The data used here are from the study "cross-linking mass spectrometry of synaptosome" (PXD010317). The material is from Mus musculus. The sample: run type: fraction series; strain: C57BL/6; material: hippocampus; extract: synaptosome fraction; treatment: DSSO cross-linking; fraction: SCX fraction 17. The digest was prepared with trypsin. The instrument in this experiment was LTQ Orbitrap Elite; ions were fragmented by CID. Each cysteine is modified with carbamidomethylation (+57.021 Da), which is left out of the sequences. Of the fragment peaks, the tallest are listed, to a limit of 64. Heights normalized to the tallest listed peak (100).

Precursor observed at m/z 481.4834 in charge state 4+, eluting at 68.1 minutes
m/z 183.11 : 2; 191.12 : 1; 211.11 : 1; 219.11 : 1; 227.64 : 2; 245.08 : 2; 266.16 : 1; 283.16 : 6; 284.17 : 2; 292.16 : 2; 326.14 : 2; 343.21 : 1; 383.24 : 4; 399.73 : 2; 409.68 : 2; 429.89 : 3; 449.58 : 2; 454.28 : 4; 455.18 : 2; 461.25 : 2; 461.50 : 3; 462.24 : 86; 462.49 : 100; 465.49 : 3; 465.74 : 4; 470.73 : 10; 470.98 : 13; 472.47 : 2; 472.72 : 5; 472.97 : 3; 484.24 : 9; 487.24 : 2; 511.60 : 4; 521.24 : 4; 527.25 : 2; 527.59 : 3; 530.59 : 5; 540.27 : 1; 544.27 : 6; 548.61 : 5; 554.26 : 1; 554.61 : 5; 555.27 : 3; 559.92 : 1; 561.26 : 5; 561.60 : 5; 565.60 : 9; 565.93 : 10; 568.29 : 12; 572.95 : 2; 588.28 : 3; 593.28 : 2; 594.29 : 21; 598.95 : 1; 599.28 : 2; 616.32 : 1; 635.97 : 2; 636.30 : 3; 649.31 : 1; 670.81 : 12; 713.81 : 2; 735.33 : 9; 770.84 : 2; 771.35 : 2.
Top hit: [+43.0058]-VVM[+15.9949]VTRHPDMDEAVHK
P(correct): 0.30
Competing matches: [+43.0058]-VVMVTRHPDM[+15.9949]DEAVHK (confidence 0.05)
Same sequence; the site is what is uncertain.
Fragment ions for the leading candidate: 284.17 y2, 383.24 y3, 454.28 y4, 227.64 y4++, 292.16 y5++, 521.24 y9++, 561.26 y14+++, 594.29 y15+++, 670.81 b11++, 735.33 b12++, 770.84 b13++, 266.16 y2-H2O, 283.16 y5-H2O++, 465.49 prec-CH4SO++++, 465.74 prec-CH4SO++++ isotope, 561.60 y14+++ isotope, 771.35 b13++ isotope